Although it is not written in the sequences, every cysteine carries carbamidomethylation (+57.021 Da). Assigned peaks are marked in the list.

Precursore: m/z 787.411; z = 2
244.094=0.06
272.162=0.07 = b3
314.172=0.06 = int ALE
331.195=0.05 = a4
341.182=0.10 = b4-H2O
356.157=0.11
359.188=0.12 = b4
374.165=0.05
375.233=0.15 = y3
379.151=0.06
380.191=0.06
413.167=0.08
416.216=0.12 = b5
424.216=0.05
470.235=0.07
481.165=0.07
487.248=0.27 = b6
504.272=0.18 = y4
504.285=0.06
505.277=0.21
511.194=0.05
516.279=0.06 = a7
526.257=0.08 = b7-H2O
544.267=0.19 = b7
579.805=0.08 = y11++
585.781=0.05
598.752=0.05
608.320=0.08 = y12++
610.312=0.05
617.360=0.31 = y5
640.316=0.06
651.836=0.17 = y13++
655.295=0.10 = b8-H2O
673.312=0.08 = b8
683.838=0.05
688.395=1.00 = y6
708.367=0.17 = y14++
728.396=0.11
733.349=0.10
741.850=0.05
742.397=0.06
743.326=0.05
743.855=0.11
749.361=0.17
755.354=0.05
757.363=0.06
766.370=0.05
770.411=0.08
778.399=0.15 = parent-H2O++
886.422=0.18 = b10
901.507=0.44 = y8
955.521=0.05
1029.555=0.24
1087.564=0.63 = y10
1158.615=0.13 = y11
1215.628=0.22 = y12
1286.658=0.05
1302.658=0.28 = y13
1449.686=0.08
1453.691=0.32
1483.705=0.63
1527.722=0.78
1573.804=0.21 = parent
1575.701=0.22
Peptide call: SALSGAGENVALESLR, near certain
Molecular formula: C65H112N20O25; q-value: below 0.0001; Observed mass: 1572.807 Da; Order not shown by the fragments: S1-A2, N9-V10, S14-R16

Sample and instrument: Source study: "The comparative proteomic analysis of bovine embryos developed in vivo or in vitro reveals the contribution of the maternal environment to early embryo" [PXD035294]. Source species: Bos taurus. Experimental condition: material: pool of 4 embryos; time: 4-6 cell stage. The digestion used trypsin. Analysis was carried out on timsTOF.